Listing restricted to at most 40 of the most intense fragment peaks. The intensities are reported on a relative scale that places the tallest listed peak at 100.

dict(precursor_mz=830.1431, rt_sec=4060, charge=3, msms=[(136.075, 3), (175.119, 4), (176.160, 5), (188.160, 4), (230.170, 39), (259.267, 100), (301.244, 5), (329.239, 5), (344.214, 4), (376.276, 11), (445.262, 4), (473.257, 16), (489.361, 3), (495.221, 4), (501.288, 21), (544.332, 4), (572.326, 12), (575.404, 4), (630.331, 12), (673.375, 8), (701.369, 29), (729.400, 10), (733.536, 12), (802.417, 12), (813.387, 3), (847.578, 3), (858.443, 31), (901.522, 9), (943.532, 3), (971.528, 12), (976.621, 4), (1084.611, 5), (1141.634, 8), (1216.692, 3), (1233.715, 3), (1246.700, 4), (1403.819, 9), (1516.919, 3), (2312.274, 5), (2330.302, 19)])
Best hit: (tmt)-VGDEVEIIGLQEENK(tmt)K(tmt) picked at isotope +1
How sure: 90%
Modified residues: a TMT 6/10/11-plex tag on the N-terminus, a TMT 6/10/11-plex tag on K15 and a TMT 6/10/11-plex tag on K16; Elemental formula: C101[13C]12H190N23[15N]3O35; Calculated mass: 2486.4201 Da; Matched intensity: 45%; From protein: Elongation factor Tu (tuf, P33166); Location: 240-255; Taxon: Bacillus subtilis
Fragment assignments:
m/z 230.170: whole tag
m/z 858.443: b6
m/z 501.288: b3
m/z 971.528: b7
m/z 733.536: y2
m/z 630.331: b4
m/z 376.276: y1
m/z 729.400: b5
m/z 1403.819: y8
m/z 1141.634: b9
m/z 301.244: a1
m/z 329.239: b1
m/z 1084.611: b8
m/z 976.621: y4
m/z 544.332: y5-H2O++
m/z 1233.715: y6
m/z 847.578: y3
m/z 943.532: a7
m/z 1216.692: y6-NH3
m/z 1516.919: y9

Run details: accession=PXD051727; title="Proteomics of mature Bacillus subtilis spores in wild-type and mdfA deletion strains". Sampled organism(s): Bacillus subtilis PY79. Sample conditions: strain: PY79; material: mature spores; extract: high pH reversed-phase peptide fraction; fraction: 1. Enzyme: trypsin. Spectra were acquired on Orbitrap Fusion.